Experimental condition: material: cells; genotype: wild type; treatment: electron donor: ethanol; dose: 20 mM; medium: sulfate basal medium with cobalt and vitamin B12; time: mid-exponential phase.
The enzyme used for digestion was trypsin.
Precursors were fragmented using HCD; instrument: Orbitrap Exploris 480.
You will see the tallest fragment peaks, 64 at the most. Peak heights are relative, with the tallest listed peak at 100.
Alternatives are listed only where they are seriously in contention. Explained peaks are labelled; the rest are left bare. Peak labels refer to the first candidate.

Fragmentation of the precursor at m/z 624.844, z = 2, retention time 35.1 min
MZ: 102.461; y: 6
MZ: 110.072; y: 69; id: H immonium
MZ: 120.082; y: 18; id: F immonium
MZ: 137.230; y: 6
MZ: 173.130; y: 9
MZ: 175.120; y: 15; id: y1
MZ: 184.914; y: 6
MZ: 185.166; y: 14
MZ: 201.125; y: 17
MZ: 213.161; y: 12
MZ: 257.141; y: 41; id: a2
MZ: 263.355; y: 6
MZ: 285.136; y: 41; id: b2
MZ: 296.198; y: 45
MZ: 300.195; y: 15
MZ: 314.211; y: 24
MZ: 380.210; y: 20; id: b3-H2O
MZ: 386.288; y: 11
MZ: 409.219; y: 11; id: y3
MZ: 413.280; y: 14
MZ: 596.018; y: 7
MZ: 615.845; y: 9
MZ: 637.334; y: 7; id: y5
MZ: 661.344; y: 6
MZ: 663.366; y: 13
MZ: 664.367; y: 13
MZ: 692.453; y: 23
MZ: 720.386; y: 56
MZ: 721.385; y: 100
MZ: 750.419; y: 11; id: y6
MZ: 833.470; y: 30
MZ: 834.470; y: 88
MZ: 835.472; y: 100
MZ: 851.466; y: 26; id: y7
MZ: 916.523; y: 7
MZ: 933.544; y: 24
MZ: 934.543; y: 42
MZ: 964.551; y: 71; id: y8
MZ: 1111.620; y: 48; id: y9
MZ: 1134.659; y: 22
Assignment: HFLTILDFSR, very strong
Mods: none
Chemical formula: C59H89N15O15
From protein: Ornithine carbamoyltransferase (argF, A0A4P6HMU3)
Location: 4-13
Observed mass: 1247.673 Da
Order not fixed by the main ion series: L6-D7, F8-S9
Probably mixed in: ISLVIGGGNIFR/2 at m/z 623.37, with b2 = 201.125, b3 = 314.211, b4 = 413.280, y7 = 720.386, y8 = 833.470